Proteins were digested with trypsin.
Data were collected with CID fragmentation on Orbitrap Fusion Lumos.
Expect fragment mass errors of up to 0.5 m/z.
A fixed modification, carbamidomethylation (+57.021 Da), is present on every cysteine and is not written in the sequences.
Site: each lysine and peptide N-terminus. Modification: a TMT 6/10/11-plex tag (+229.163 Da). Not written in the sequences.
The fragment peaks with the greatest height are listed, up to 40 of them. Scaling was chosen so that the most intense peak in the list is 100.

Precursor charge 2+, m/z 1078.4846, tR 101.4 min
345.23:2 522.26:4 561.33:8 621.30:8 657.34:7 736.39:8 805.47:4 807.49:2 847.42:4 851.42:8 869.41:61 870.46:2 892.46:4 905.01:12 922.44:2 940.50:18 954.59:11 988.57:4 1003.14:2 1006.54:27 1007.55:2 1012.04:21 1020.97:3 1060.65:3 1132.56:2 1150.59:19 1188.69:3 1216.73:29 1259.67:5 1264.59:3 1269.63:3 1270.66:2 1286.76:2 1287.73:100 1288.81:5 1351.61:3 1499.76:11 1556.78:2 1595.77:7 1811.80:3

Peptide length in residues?
Number of residues: 18.

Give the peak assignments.
345.23 (b1+), 561.33 (b3+), 657.34 (y6+), 805.47 (b5+), 847.42 (b14++), 851.42 (y8-H2O+), 869.41 (y8+), 870.46 (y8+ iso1), 892.46 (b6+), 905.01 (b15++), 922.44 (y9-H2O+), 940.50 (y9+), 954.59 (b16++), 988.57 (b7-H2O+), 1006.54 (b7+), 1007.55 (b7+ iso1), 1012.04 (b17++), 1132.56 (y11-H2O+), 1150.59 (y11+), 1188.69 (a9+), 1216.73 (b9+), 1259.67 (a10+), 1264.59 (y12+), 1269.63 (b10-H2O+), 1287.73 (b10+), 1288.81 (b10+ iso1), 1351.61 (y13+), 1499.76 (b12+), 1556.78 (b13+), 1595.77 (y15+), 1811.80 (y17+)

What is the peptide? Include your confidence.
DSEPFSNPLAPDGHDVDD 0.99

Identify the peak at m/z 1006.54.
Peak m/z 1006.54 -> b7+: the first 7 residues (DSEPFSN), charge 1+.

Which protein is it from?
Protein Red (IK, Q13123), residues 5 to 22.

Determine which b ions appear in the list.
b1, b3, b5, b6, b7, b9, b10, b12, b13, b14, b15, b16 and b17.